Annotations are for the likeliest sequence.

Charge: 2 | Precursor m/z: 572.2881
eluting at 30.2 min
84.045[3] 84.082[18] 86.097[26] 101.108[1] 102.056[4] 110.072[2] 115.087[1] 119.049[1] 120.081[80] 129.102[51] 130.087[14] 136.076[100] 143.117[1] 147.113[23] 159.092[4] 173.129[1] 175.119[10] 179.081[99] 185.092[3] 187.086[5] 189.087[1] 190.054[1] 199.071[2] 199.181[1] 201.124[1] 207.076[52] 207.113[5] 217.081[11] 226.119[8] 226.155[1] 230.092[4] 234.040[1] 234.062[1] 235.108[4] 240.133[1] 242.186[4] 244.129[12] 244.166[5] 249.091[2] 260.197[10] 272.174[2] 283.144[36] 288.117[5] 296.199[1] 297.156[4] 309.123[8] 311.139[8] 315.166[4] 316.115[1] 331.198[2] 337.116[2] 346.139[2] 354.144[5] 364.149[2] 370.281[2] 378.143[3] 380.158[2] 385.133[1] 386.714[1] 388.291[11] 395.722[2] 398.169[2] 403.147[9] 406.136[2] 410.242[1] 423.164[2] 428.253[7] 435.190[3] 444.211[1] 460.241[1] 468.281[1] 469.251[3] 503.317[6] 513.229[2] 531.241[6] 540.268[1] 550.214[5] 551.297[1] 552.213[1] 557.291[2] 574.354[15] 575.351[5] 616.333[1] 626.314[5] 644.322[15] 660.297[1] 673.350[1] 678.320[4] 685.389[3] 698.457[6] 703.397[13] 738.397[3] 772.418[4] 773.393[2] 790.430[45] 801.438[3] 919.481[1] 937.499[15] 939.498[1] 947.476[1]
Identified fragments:
mz,ion
147.113,y1 +K
260.197,y2 +I
388.291,y3 +K
503.317,y4 +D
574.354,y5 +A
703.397,y6 +E
790.430,y7 +S
395.722,y7(2+)
937.499,y8 +F
469.251,y8(2+)
207.076,b1 +[Carbamyl]-Y
354.144,b2 +F
129.102,y1-H2O
130.087,y1-NH3
242.186,y2-H2O
370.281,y3-H2O
685.389,y6-H2O
772.418,y7-H2O
386.714,y7-H2O(2+)
919.481,y8-H2O
423.164,b3-H2O
552.213,b4-H2O
179.081,a1
189.087,int. SE-CO
199.071,int. SE-H2O
207.113,int. FS-CO
217.081,int. SE
235.108,int. FS
244.129,int. DK
288.117,int. SEA
315.166,int. ADK
316.115,int. EAD
346.139,int. FSE-H2O
364.149,int. FSE
403.147,int. SEAD
428.253,int. ADKI
435.190,int. FSEA
444.211,int. EADK
84.045,imm(E-H2O)
84.082,imm(K-NH3)
86.097,imm(L/I)
101.108,imm(K)
102.056,imm(E)
120.081,imm(F)
136.076,imm(Y)
Suggested sequence: [Carbamyl]-YFSEADKIK
Confidence: almost certain
Calculated monoisotopic mass: 1142.5608 Da
Precursor mass error: +0.7 ppm
Explained intensity: 78%
Cleavages seen: 8 of 8
From protein: Inosine-5'-monophosphate dehydrogenase 2 (IMPDH2, P12268)
Order not shown by the fragments: none

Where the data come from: The sample comes from Homo sapiens. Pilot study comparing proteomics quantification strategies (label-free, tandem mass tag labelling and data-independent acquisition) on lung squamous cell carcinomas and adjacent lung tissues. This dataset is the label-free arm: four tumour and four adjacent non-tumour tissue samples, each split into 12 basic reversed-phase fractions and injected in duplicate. The sample: material: lung tissue; clinical group: lung squamous cell carcinoma tumor; method: label-free LC-MS/MS, Q Exactive, basic reversed-phase fractionation; fraction: bRPLC fraction 07. The protein sample was treated with trypsin for digestion. The fragmentation method was HCD.